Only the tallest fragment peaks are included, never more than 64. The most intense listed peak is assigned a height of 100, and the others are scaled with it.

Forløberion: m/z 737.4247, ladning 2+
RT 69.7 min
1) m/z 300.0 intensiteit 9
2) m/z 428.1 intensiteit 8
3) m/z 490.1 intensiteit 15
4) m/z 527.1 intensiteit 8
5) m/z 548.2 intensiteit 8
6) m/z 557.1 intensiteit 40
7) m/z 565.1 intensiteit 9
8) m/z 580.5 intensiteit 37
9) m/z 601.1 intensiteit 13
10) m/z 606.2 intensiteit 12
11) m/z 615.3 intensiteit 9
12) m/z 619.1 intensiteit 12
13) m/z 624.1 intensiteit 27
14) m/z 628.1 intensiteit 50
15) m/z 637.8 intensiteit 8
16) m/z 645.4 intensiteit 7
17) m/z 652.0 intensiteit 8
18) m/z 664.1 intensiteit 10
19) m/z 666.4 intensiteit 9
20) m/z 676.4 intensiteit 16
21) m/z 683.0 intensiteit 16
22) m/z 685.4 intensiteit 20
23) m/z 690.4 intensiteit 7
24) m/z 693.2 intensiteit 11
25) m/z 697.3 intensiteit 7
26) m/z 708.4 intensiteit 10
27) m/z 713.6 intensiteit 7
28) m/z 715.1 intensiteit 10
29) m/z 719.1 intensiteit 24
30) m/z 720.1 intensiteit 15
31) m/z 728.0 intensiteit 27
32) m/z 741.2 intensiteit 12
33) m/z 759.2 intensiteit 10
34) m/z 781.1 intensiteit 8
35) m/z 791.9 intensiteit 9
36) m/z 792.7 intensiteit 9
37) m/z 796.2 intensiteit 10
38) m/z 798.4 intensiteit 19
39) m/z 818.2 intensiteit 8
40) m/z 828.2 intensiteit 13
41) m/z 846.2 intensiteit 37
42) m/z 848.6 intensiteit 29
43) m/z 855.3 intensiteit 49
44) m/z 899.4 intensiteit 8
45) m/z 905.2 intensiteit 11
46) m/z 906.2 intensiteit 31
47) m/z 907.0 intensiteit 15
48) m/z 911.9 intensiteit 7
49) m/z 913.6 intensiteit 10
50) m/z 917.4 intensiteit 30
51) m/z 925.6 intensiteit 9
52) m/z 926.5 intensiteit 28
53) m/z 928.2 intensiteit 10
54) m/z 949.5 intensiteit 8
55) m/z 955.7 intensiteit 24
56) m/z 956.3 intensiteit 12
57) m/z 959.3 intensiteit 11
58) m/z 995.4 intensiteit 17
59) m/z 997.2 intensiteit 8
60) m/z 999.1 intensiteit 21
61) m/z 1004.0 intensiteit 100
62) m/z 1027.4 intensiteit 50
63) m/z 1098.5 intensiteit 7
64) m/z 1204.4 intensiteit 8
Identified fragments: 557.1 -> y5 | 628.1 -> y6 +A | 741.2 -> y7 +I | 798.4 -> y8 +G | 855.3 -> y9 +G | 428.1 -> y9++ | 926.5 -> y10 +A | 1098.5 -> y12 +TA | 606.2 -> y13++ +L | 548.2 -> b5 | 619.1 -> b6 +A | 676.4 -> b7 +G | 846.2 -> b9 +GI | 917.4 -> b10 +A | 601.1 -> b6-H2O | 828.2 -> b9-H2O | 899.4 -> b10-H2O
Plausible peptides:
* VYLTAAGGIAPTIAR, near certain, 99%
Modified residues: none
Formula: C67H112N18O19
Error: -0.2 ppm
Cleavages seen: 8 of 14
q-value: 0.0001

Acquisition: Proteolytic enzyme: trypsin. MS instrument: Orbitrap Fusion Lumos | fragmentation: CID. Fragment tolerance: 0.5 m/z.